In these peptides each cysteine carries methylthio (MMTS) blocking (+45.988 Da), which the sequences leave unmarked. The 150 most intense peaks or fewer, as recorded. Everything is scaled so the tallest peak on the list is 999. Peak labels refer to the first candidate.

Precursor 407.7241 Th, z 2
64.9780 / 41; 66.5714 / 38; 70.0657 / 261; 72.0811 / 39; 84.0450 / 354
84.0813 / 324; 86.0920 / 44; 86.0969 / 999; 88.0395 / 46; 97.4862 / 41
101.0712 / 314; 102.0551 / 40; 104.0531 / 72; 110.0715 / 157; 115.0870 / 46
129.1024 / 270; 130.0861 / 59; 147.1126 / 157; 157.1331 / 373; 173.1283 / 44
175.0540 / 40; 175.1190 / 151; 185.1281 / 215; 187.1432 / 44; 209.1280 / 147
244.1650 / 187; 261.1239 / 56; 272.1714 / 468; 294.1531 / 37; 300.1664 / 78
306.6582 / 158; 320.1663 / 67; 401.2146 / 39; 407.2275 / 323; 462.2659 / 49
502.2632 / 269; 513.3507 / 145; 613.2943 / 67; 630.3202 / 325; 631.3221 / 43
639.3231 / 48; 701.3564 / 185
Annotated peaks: y(1) +R at 175.12, y(2) +P at 272.17, y(3) +E at 401.21, y(4) +T at 502.26, y(5) +Q at 630.32, y(6) +A at 701.36, b(2) +LA at 185.13, y(5)-NH3 at 613.29, y(5)-H2O^2 at 306.66, a(2) at 157.13, Imm-P at 70.07, Imm-E-H2O at 84.05, Imm-L/I at 86.10, Imm-Q at 101.07, Imm-E at 102.06, y(5)+i at 631.32
Candidates, best first: {"LAQTEPR": "firm"}
Precursor mass error: -1.0 ppm
Cleavages seen: 6 of 6
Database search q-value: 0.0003
Precursor neutral mass: 813.434 Da
Residues whose order the peaks leave open: none

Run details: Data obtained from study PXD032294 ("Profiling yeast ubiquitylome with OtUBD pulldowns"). The sample was obtained from Saccharomyces cerevisiae. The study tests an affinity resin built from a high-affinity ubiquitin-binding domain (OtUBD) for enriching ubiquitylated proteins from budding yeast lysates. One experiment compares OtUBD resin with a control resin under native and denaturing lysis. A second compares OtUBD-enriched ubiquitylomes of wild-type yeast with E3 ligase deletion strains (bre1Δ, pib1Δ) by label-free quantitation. Experimental condition: material: whole cell lysate, affinity pulldown eluate; medium: YPD; time: mid-exponential phase. Digestion: trypsin. Spectra were acquired on Q Exactive.